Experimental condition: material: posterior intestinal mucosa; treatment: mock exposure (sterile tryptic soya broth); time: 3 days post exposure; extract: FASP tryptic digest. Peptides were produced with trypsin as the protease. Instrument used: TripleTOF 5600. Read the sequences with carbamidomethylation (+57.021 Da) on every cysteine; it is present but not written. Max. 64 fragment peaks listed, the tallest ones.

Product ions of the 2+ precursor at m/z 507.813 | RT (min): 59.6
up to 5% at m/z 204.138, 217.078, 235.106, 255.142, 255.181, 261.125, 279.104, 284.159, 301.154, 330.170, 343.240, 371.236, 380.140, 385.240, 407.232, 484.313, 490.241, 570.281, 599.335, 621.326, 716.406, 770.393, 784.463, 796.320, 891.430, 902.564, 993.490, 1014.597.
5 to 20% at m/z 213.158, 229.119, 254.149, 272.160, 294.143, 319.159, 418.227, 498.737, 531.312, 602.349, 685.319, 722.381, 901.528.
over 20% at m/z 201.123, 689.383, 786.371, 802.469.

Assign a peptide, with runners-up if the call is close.
LVLSALVDGK
ID confidence: high, 99%

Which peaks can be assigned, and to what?
int LS at 201.123 | y2 at 204.138 | b2 at 213.158 | int LSA-H2O at 254.149 | int LSA at 272.160 | y3-H2O at 301.154 | y3 at 319.159 | int LSAL at 385.240 | y4 at 418.227 | b5 at 484.313 | y5 at 531.312 | y6 at 602.349 | y7 at 689.383 | y8-H2O at 784.463 | y8 at 802.469 | y9 at 901.528